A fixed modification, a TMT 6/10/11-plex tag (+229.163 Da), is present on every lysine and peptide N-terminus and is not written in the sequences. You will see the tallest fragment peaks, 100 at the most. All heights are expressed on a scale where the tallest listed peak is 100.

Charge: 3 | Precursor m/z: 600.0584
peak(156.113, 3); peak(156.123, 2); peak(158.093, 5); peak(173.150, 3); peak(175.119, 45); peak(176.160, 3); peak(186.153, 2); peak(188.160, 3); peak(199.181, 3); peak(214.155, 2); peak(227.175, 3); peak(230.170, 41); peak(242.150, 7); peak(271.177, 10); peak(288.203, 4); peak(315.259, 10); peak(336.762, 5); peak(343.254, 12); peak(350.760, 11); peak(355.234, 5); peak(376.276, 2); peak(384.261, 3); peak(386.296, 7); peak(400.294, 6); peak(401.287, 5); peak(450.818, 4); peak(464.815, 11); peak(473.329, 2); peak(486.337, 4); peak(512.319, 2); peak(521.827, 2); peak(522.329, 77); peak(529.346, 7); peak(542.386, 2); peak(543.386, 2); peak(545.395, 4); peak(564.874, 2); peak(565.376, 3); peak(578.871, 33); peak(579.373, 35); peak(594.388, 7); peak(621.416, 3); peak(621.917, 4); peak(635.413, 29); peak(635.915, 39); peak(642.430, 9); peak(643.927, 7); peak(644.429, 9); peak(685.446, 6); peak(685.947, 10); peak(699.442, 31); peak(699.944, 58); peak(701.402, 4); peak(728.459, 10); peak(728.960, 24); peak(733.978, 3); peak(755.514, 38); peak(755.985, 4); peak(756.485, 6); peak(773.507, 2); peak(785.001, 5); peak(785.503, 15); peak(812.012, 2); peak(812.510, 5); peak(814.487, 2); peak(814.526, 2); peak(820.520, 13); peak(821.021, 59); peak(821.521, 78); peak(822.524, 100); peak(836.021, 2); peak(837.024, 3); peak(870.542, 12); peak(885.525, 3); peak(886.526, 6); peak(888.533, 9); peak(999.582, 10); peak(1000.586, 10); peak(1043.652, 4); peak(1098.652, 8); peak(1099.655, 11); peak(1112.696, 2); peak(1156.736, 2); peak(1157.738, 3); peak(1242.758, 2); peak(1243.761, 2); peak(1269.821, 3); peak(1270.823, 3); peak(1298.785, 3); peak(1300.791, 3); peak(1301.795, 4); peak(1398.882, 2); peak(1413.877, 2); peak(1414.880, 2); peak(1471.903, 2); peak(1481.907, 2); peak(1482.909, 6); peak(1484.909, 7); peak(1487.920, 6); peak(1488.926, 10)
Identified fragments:
* 522.329 = b5++
* 175.119 = y1+
* 230.170 = tag ion
* 635.915 = b7++ isotope
* 755.514 = y6+
* 579.373 = b6++ isotope
* 578.871 = b6++
* 699.442 = b8++
* 635.413 = b7++
* 343.254 = b1+
* 870.542 = y7+
* 350.760 = b2++
* 464.815 = b4++
* 1099.655 = y9+ isotope
* 315.259 = a1+
* 728.459 = y10++
* 271.177 = y2-NH3+
* 999.582 = y8+
* 1000.586 = y8+ isotope
* 642.430 = y5+
* 1098.652 = y9+
* 529.346 = y4+
* 400.294 = b3++
* 756.485 = b9++ isotope
* 158.093 = y1-NH3+
* 355.234 = internal-ILQ
* 401.287 = y3+
* 288.203 = y2+
* 1043.652 = b5+
* 755.985 = b9++
* 701.402 = internal-KVED
* 1270.823 = b7+ isotope
* 384.261 = y3-NH3+
* 1269.821 = b7+
* 1157.738 = b6+ isotope
* 1156.736 = b6+
* 512.319 = y4-NH3+
Best hit: IKVEDILQIIR (confident, 99%)
PTMs: only the fixed ones; Formula: C77[13C]8H150N18[15N]2O21; Calculated mass: 1797.1494 Da; Error: +2.2 ppm; Share of listed intensity explained: 50%; Source protein: RNA helicase (mahe, Q9W3M7); Observed mass: 1797.153 Da; Residues the ladder does not order: none

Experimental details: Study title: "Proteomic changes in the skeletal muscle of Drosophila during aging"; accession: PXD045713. organism=Drosophila melanogaster. Sample details: run type: fraction series; strain: w1118; material: thorax (skeletal muscle), male; mixed conditions: age 1 week and 8 weeks; fraction: 15. The sample was digested using trypsin. Instrument: Orbitrap Fusion (fragmentation by HCD).